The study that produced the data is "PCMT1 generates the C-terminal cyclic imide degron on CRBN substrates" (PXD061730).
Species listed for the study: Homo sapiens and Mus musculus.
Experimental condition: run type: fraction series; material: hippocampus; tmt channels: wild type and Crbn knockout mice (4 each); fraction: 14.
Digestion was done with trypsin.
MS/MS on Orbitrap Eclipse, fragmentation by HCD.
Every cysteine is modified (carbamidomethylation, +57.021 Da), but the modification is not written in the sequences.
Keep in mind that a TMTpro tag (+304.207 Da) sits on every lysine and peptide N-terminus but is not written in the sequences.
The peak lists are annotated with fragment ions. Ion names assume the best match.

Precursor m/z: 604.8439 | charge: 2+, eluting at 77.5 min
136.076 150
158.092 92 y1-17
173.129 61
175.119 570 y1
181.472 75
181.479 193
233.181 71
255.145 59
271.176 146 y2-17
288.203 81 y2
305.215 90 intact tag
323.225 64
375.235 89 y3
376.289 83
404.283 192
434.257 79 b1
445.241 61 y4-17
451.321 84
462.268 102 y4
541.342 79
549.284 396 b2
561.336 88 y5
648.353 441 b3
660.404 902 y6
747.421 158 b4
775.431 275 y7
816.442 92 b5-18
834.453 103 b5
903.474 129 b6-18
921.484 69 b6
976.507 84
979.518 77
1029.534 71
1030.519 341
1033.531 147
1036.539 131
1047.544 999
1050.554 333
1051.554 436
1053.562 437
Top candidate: EDVVSSIR, 99%
Modified residues: only the fixed ones; Theoretical neutral mass: 1207.6733 Da; Bonds covered: 7 of 7; Protein's organism: Mus musculus; Precursor neutral mass: 1207.673 Da; Stretches of unproven order: none